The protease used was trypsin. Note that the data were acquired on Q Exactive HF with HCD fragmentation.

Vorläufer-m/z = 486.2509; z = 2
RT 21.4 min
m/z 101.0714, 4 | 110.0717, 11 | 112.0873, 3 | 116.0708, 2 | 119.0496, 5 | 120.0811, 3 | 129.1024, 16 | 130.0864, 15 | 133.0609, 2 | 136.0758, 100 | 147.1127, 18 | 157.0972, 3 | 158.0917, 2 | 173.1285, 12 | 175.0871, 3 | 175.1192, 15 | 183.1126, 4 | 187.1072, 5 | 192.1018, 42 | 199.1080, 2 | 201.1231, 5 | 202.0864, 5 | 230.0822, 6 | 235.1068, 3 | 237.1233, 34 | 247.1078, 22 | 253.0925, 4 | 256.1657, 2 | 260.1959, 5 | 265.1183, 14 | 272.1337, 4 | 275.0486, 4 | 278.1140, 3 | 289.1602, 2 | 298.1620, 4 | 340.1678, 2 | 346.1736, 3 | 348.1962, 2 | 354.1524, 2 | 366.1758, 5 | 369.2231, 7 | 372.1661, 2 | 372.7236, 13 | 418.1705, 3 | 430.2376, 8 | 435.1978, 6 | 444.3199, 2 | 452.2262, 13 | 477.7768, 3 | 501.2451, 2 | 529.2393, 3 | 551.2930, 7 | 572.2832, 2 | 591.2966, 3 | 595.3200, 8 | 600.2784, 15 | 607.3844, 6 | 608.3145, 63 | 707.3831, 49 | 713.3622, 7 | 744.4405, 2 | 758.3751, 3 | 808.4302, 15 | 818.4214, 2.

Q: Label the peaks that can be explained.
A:
112.09,immonium R-NH3
129.10,internal VG-CO
136.08,immonium Y
157.10,internal VG
158.09,y(1)-NH3
173.13,internal TV-CO
175.12,y(1)
183.11,internal TV-H2O
201.12,internal TV
237.12,a(2)
247.11,b(2)-H2O
256.17,internal VGV
265.12,b(2)
272.13,y(2)-NH3
278.11,internal YN
289.16,y(2)
346.17,b(3)-H2O
435.20,y(3)-NH3
452.23,y(3)
551.29,y(4)
608.31,y(5)
707.38,y(6)
808.43,y(7)

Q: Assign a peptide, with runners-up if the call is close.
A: YTVGVYNR
Posterior probability: 99%

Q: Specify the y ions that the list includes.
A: y1, y2, y3, y4, y5, y6 and y7.

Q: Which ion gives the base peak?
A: The signal at m/z 136.0758 is annotated immonium Y: the immonium ion of tyrosine.